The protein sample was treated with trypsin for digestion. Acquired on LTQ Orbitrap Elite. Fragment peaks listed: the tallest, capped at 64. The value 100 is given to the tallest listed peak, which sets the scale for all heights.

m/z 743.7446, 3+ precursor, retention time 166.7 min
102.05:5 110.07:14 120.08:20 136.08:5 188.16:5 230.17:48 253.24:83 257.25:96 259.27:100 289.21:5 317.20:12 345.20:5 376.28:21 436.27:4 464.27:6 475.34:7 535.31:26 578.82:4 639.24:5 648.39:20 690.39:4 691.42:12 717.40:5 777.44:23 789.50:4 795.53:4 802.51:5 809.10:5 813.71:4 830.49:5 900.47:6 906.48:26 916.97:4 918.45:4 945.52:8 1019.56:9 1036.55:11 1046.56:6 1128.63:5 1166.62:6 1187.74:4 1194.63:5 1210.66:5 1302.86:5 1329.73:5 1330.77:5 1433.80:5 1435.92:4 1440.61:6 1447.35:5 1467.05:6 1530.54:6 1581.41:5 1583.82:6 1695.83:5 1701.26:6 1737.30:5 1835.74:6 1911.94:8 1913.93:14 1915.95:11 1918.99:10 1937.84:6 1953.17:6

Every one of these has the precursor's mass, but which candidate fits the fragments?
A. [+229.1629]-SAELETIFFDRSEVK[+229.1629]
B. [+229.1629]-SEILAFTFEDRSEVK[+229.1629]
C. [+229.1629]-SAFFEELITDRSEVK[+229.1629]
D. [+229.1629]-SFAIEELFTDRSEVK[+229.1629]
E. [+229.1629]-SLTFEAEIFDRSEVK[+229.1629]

[+229.1629]-SFAIEELFTDRSEVK[+229.1629], choice D. How many b and y ions does each candidate match? 4 for A, 4 for B, 6 for C, 12 for D and 5 for E.

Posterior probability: 99%
Explained peaks: 376.28 is y1; 475.34 is y2; 691.42 is y4; 1210.66 is y8; 317.20 is b1; 464.27 is b2; 535.31 is b3; 648.39 is b4; 777.44 is b5; 906.48 is b6; 1019.56 is b7; 1166.62 is b8; 830.49 is y5-NH3; 945.52 is y6-NH3; 1046.56 is y7-NH3; 289.21 is a1; 436.27 is a2; 102.05 is imm(E); 120.08 is imm(F); 230.17 is intact tag